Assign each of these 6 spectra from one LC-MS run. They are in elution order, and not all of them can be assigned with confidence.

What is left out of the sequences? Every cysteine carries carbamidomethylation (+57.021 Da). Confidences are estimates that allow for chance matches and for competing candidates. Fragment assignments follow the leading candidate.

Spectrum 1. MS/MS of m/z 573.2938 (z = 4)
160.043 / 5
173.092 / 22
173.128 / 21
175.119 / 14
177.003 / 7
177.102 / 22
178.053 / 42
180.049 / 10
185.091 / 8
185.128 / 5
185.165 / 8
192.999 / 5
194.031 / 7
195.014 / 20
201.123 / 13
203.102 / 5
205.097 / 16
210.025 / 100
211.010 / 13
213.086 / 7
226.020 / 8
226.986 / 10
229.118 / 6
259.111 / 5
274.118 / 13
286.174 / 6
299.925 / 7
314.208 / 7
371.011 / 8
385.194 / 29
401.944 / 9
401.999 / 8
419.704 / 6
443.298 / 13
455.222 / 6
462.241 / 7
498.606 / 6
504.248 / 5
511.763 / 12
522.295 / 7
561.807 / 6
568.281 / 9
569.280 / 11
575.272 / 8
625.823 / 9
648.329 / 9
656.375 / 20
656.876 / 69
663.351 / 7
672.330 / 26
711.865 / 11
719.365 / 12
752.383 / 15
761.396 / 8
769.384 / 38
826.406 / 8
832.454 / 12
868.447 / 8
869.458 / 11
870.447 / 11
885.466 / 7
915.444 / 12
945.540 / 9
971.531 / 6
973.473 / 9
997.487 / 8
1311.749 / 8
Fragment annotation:
  175.119 y1 +R
  504.248 y4 +EAE
  575.272 y5 +A
  672.330 y6 +P
  769.384 y7 +P
  385.194 y7^2
  868.447 y8 +V
  997.487 y9 +E
  173.092 b2 +TA
  286.174 b3 +L
  711.865 b14^2
  761.396 b15^2 +V
  752.383 b15-H2O^2
  885.466 b18-NH3^2
Assignment: TALAMGADRGIHVEVPPAEAER
Assignment confidence: 0.90
Other candidates: none in contention
Matched intensity: 23%
Protein match: Electron transfer flavoprotein subunit beta (ETFB, P38117)
Precursor neutral mass: 2289.146 Da
Residues whose order the peaks leave open: T1-A2, A4-V13, E19-E21

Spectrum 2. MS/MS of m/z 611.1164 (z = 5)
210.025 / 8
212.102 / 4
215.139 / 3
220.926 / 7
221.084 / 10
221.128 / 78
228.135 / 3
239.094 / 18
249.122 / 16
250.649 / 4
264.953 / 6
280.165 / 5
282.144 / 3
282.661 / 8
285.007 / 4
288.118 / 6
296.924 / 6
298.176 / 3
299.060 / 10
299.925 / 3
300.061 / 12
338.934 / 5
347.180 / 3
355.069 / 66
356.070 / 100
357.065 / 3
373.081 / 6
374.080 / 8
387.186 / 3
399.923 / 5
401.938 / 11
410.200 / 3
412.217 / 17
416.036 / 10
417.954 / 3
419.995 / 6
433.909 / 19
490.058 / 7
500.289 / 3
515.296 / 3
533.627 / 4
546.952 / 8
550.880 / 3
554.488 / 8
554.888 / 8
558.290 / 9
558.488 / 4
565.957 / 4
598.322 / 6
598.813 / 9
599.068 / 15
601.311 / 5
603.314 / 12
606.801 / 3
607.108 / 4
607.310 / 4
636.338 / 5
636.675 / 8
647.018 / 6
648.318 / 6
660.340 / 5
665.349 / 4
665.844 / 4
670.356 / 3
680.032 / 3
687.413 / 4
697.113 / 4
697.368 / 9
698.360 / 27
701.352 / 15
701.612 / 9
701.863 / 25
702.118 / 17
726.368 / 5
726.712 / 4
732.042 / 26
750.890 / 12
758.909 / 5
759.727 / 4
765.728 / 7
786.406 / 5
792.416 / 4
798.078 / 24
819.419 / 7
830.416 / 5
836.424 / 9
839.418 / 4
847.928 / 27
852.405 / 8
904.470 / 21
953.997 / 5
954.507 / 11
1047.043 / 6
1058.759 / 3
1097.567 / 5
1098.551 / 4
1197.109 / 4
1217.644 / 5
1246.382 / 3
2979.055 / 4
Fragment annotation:
  687.413 y6
  515.296 y9^2 +RAD
  601.311 y11^2 +GD
  665.844 y12^2 +E
  701.352 y13^2 +A
  750.890 y14^2 +V
  819.419 y15^2 +H
  847.928 y16^2 +G
  904.470 y17^2 +I
  603.314 y17^3
  953.997 y18^2 +V
  636.338 y18^3
  1047.043 y20^2 +GE
  698.360 y20^3
  1097.567 y21^2 +T
  732.042 y21^3
  765.728 y22^3 +T
  798.078 y23^3 +P
  249.122 b2 +TF
  660.340 b6
  839.418 y16-NH3^2
  221.128 a2
  280.165 int. PTV-H2O
  288.118 int. TGE
  298.176 int. PTV
  387.186 int. TGEV
  412.217 int. PTVN
  636.675 y18^3 M+1
  954.507 y18^2 M+1
Assignment: TFPTVNPTTGEVIGHVAEGDRADVDRAVK
Assignment confidence: 0.99
Other candidates: none in contention
Matched intensity: 38%
Protein match: Aldehyde dehydrogenase X, mitochondrial (ALDH1B1, P30837)
Precursor neutral mass: 3050.546 Da
Residues whose order the peaks leave open: T1-F2, P3-N6, G10-E11, G19-D20, R21-D23, V24-K29

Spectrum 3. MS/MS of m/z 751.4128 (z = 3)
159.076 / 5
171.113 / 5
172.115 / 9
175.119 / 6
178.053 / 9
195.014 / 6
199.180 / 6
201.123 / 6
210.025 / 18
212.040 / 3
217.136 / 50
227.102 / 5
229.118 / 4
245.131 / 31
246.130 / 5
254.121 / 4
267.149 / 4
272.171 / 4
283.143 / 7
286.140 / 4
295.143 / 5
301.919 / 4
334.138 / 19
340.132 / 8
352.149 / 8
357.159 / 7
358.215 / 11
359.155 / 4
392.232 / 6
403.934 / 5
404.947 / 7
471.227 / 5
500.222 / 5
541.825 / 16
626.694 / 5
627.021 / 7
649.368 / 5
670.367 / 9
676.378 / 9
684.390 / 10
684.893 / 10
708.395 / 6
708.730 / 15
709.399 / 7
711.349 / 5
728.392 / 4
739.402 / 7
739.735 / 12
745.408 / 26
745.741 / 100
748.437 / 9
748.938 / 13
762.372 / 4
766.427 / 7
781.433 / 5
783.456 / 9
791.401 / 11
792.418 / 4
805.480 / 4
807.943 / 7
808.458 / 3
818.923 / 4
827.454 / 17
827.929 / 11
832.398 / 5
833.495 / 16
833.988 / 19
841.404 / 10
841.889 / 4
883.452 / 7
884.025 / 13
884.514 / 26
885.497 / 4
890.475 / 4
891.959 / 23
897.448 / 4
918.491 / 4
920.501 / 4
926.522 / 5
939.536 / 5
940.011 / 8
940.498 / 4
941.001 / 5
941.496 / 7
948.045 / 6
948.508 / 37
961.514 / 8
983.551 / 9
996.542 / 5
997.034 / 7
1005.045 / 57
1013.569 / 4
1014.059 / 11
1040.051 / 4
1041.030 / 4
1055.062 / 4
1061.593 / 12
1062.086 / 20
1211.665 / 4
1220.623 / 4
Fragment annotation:
  175.119 y1 +R
  783.456 y7
  392.232 y7^2
  541.825 y10^2 +SLV
  684.390 y13^2 +AVD
  748.437 y14^2 +K
  833.495 y16^2 +GI
  948.045 y18^2 +QT
  1013.569 y19^2 +M
  1062.086 y20^2 +P
  708.395 y20^3
  227.102 b2 +EP
  766.427 y7-NH3
  939.536 y18-NH3^2
  1005.045 y19-NH3^2
  340.132 b3-H2O
  745.408 prec-H2O^3
  745.741 prec-NH3^3
  286.140 int. AVD
  357.159 int. PMQ
  684.893 y13^2 M+1
  708.730 y20^3 M+1
  748.938 y14^2 M+1
Assignment: EPMQTGIKAVDSLVPIGRGQR
Assignment confidence: 0.50
Other candidates: EPMQTGLKAVDSLVPIGRGQR, probability 0.50
Precursor neutral mass: 2251.217 Da

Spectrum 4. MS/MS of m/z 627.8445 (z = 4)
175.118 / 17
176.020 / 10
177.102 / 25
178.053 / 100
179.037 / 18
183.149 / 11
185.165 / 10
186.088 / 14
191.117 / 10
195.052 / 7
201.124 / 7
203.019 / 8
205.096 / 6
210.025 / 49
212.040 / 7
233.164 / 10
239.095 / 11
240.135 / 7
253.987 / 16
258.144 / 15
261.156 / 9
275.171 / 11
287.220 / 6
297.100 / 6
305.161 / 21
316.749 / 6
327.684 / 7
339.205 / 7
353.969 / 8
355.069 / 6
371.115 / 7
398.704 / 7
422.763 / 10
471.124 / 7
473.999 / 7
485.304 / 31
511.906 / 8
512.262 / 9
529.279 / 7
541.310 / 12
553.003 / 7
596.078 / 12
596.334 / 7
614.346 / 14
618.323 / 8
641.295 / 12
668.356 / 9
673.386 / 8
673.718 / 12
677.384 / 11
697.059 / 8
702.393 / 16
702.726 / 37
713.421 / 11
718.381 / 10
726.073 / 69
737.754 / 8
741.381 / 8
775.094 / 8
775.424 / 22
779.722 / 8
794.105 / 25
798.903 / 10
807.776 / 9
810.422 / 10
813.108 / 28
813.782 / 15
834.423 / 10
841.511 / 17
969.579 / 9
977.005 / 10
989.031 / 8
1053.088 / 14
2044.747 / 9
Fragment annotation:
  275.171 y2 +QK
  485.304 y4 +PL
  614.346 y5 +E
  713.421 y6 +V
  841.511 y7 +K
  969.579 y8 +Q
  673.386 y17^3
  1053.088 y18^2 +S
  702.393 y18^3
  726.073 y19^3 +A
  775.094 y20^3 +F
  794.105 y21^3 +G
  813.108 y22^3 +G
  186.088 b3 +AGG
  834.423 b16^2
  258.144 y2-NH3
  596.334 y5-H2O
  673.718 y17^3 M+1
  702.726 y18^3 M+1
  775.424 y20^3 M+1
Assignment: AGGFASALERHSELLQKVEPLQK
Assignment confidence: 0.99
Other candidates: none in contention
Matched intensity: 37%
Protein match: Small ribosomal subunit protein bS1m (MRPS28, Q9Y2Q9)
Precursor neutral mass: 2507.349 Da
Residues whose order the peaks leave open: A7-L15, P20-L21, Q22-K23

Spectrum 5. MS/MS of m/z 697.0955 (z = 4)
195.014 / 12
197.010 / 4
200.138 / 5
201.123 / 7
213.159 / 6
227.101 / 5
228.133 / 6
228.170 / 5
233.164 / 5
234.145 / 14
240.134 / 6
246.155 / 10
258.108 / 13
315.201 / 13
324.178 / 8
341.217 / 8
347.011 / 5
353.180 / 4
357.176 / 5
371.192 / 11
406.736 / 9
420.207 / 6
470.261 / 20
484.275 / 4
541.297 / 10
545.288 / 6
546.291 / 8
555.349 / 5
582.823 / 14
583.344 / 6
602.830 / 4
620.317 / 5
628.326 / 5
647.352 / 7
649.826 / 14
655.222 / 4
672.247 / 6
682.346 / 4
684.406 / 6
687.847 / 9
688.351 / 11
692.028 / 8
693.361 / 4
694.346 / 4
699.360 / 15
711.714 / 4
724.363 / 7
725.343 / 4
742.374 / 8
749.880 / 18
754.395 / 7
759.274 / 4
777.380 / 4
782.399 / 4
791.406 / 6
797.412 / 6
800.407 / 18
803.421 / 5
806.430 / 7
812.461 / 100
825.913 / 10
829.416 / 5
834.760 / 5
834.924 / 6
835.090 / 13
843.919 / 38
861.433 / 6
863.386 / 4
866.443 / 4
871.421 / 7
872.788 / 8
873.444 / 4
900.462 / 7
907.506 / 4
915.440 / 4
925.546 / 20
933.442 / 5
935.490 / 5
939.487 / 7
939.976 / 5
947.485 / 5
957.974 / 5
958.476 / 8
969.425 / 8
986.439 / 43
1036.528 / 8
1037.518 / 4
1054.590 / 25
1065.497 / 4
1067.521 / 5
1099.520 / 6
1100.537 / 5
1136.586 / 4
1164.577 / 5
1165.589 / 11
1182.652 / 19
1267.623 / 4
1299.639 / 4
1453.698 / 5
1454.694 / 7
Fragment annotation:
  234.145 y2 +KS
  420.207 y4 +GE
  620.317 y6 +SL
  1036.528 y9 +RME
  649.826 y11^2 +VY
  699.360 y12^2 +V
  749.880 y13^2 +T
  800.407 y14^2 +T
  843.919 y15^2 +S
  900.462 y16^2 +I
  957.974 y17^2 +D
  228.170 b2 +KV
  315.201 b3 +S
  541.297 b5 +PE
  628.326 b6 +S
  742.374 b7 +N
  871.421 b8 +E
  986.439 b9 +D
  1099.520 b10 +I
  863.386 y8-NH3
  791.406 y14-H2O^2
  834.924 y15-H2O^2
  724.363 b7-H2O
  725.343 b7-NH3
  969.425 b9-NH3
  1267.623 b23-H2O^2
  672.247 int. PESNED
  958.476 y17^2 M+1
Assignment: KVSPESNEDISTTVVYRMESLGEKS
Assignment confidence: 0.99
Other candidates: none in contention
Matched intensity: 33%
Protein match: Isoform 3 of Glutaminase kidney isoform, mitochondrial (GLS, O94925-3)
Precursor neutral mass: 2784.353 Da
Residues whose order the peaks leave open: K1-V2, P4-E5, V15-Y16, R17-E19, S20-L21, G22-E23, K24-S25
Further peaks fit a co-eluting peptide: IVQELPQLLDAR, charge 2, m/z 697.90; its peaks: b2 213.159, y2 246.155, b3 341.217, b4 470.261, b5 583.344, y7 812.461, y8 925.546, y9 1054.590, y10 1182.652

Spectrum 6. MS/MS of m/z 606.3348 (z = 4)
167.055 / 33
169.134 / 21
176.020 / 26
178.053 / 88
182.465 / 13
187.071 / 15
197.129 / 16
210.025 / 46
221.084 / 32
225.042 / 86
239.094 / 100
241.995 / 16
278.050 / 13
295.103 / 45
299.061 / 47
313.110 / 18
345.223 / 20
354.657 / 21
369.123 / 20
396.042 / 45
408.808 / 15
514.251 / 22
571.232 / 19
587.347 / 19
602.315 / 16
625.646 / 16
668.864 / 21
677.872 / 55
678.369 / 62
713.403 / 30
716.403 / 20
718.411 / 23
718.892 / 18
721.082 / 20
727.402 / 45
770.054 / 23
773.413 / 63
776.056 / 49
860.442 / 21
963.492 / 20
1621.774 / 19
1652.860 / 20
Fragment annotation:
  345.223 y3 +LGR
  587.347 y5 +EL
  773.413 y7 +GE
  187.071 b2 +EG
  514.251 b5 +DIV
  677.872 b13^2
  727.402 b14^2 +V
  668.864 b13-H2O^2
  718.892 b14-NH3^2
  678.369 b13^2 M+1
Assignment: EGDIVKRTGAIVDVPVGEELLGR
Assignment confidence: 0.90
Other candidates: none in contention
Matched intensity: 25%
Protein match: ATP synthase F(1) complex subunit alpha, mitochondrial (ATP5F1A, P25705)
Precursor neutral mass: 2421.310 Da
Residues whose order the peaks leave open: E1-G2, D3-V5, K6-D13, P15-V16, G17-E18, E19-L20, L21-R23

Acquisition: The study covers Homo sapiens and Mus musculus. Proteolysis: trypsin. The measurements were made on Q Exactive.